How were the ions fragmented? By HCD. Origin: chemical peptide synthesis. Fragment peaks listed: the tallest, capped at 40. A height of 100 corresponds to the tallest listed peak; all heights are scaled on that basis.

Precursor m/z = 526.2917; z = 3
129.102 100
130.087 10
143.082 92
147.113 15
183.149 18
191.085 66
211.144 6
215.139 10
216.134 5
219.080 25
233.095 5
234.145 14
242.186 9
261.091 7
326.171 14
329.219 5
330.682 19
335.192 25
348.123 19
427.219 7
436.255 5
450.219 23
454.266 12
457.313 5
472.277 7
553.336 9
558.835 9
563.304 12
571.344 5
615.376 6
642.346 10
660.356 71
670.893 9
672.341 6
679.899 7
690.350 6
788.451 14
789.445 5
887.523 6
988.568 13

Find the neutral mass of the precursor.
1575.853 Da, calculated as (m/z − 1.00728) × 3.

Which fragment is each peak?
147.11 -> y1 +K; 234.15 -> y2 +S; 335.19 -> y3 +T; 450.22 -> y4 +D; 563.30 -> y5 +I; 660.36 -> y6 +P; 330.68 -> y6^2; 788.45 -> y7 +K; 887.52 -> y8 +V; 988.57 -> y9 +T; 558.84 -> y10^2 +K; 615.38 -> y11^2 +L; 679.90 -> y12^2 +E; 219.08 -> b2 +SM; 348.12 -> b3 +E; 690.35 -> b6 +LKT; 129.10 -> y1-18; 130.09 -> y1-17; 216.13 -> y2-18; 642.35 -> y6-18; 670.89 -> y12-18^2; 672.34 -> b6-18; 191.09 -> a2; 183.15 -> int. PI-28; 211.14 -> int. PI; 233.10 -> int. ME-28; 242.19 -> int. LK; 261.09 -> int. ME; 326.17 -> int. PID; 329.22 -> int. KTV; 427.22 -> int. PIDT; 454.27 -> int. KPID; 457.31 -> int. KTVK; 472.28 -> int. ELKT

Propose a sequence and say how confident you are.
SMELKTVKPIDTSK 0.99

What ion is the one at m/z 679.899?
That peak, m/z 679.899, is y12^2: the last 12 residues (ELKTVKPIDTSK), charge 2+.